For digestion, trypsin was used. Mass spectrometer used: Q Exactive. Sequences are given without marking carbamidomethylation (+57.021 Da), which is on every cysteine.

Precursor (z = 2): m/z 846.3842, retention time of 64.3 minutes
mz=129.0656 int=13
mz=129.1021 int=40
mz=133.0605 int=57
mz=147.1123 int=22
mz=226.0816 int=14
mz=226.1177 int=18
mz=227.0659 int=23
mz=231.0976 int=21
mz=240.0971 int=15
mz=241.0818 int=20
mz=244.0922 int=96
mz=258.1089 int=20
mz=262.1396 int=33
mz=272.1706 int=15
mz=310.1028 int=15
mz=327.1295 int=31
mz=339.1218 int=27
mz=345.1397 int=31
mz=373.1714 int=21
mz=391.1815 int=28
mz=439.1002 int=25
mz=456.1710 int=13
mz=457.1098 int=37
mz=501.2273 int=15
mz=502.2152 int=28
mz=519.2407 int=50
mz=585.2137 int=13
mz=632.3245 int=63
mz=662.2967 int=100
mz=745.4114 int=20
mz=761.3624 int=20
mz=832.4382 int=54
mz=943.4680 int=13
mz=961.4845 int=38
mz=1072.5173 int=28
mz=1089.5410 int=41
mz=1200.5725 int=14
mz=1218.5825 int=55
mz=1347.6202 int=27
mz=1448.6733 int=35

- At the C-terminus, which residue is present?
  It is lysine (K).

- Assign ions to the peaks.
  129.1021 (y1-H2O+) | 147.1123 (y1+) | 226.0816 (b2-H2O+) | 227.0659 (b2-NH3+) | 231.0976 (int(TQ[+0.9840])) | 240.0971 (int(EQ-H2O)) | 244.0922 (b2+) | 258.1089 (int(EQ)) | 262.1396 (y2+) | 327.1295 (b3-H2O+) | 345.1397 (b3+) | 373.1714 (y3-H2O+) | 391.1815 (y3+) | 456.1710 (b4-H2O+) | 501.2273 (y4-H2O+) | 502.2152 (y4-NH3+) | 519.2407 (y4+) | 585.2137 (b5-H2O+) | 632.3245 (y5+) | 745.4114 (y6+) | 832.4382 (y7+) | 943.4680 (y8-H2O+) | 961.4845 (y8+) | 1072.5173 (y9-NH3+) | 1089.5410 (y9+) | 1200.5725 (y10-H2O+) | 1218.5825 (y10+) | 1347.6202 (y11+) | 1448.6733 (y12+)

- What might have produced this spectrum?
  DQTQ[+0.9840]EQESLLQEDK (99%)

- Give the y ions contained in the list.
  y1, y2, y3, y4, y5, y6, y7, y8, y9, y10, y11 and y12.

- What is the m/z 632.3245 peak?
  m/z 632.3245, ion y5+, the last 5 residues (LQEDK), charge 1+.